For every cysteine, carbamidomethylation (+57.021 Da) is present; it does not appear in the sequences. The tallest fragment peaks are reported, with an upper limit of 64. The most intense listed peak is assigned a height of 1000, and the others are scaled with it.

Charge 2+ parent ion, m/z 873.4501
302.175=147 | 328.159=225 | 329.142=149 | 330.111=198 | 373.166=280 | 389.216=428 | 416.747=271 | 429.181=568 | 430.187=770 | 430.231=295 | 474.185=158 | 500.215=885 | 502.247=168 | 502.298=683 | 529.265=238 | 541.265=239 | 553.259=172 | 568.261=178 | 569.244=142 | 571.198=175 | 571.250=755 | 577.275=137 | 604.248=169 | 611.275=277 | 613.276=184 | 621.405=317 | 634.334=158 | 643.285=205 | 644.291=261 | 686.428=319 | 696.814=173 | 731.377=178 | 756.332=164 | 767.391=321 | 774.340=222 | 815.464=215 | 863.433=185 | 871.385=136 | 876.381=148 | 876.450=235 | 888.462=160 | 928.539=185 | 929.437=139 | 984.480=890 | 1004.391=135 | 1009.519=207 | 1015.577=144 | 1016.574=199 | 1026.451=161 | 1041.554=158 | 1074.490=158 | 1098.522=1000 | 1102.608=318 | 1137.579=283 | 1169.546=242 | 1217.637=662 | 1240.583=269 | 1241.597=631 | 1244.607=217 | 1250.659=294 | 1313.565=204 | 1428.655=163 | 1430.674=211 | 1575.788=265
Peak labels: y3 (389.216); y4 (502.298); y6 (686.428); y7 (815.464); y8 (928.539); y9 (1015.577); y10 (1102.608); y11 (1217.637); y15 (1575.788); b4 (373.166); b5 (430.187); b6 (529.265); b7 (644.291); b13 (1244.607)
Sequences that fit:
- AVDSGVDSSLEAIIVDR: 0.99
Molecular formula: C73H124N20O29
Monoisotopic mass: 1744.8843 Da
Mass error: +0.8 ppm
Matched intensity: 27%
Bond coverage: 11 of 16
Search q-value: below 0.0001
Observed mass: 1744.886 Da
Stretches of unproven order: A1-V2, D3-S4, A12-I13, V15-R17

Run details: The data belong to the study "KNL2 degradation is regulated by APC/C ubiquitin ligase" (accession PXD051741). The sample analysed here came from Arabidopsis thaliana. Sample details: extract: IgG bead affinity purification, in-gel tryptic digest. Enzyme: trypsin. MS instrument: maXis.